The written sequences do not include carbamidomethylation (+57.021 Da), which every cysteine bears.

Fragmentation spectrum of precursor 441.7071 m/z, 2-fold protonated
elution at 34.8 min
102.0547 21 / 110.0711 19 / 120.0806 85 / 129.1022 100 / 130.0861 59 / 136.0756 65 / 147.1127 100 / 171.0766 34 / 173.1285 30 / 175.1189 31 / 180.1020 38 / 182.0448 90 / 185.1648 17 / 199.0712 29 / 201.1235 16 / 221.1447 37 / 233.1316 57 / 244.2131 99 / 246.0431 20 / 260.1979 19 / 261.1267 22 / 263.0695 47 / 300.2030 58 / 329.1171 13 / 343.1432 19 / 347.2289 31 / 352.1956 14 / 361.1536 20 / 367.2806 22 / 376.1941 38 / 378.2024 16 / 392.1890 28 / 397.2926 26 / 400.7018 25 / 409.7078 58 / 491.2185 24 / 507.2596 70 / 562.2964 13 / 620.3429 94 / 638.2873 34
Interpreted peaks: [(147.1127, "y1 +K"), (260.1979, "y2 +L"), (347.2289, "y3 +S"), (507.2596, "y4 +C"), (620.3429, "y5 +L"), (263.0695, "b2 +DM[Oxidation]"), (129.1022, "y1-H2O"), (130.0861, "y1-NH3"), (199.0712, "b2-CH4SO"), (409.7078, "prec-CH4SO^2"), (343.1432, "internal LCS-H2O"), (361.1536, "internal LCS")]
Candidates, best first:
  DM[Oxidation]LCSLK - confident, 99%
PTMs: oxidation on M2; Calculated monoisotopic mass: 881.3987 Da; Intensity explained: 39%; Bond coverage: 5 of 6; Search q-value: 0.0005; Source protein: Uncharacterized protein (EHI_013190, C4LX85); Organism: Entamoeba histolytica; Observed mass: 881.400 Da; Order not fixed by the main ion series: D1-M2

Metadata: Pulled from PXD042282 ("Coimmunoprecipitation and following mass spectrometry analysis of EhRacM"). The analysed material came from Entamoeba histolytica HM-1:IMSS. Experimental condition: strain: HM-1:IMSS; material: trophozoites; genotype: HA-EhRacM overexpression; treatment: DSP crosslinking; medium: BIS medium; extract: anti-HA co-immunoprecipitation eluate. For digestion, trypsin was used. Source instrument: Orbitrap Fusion Lumos.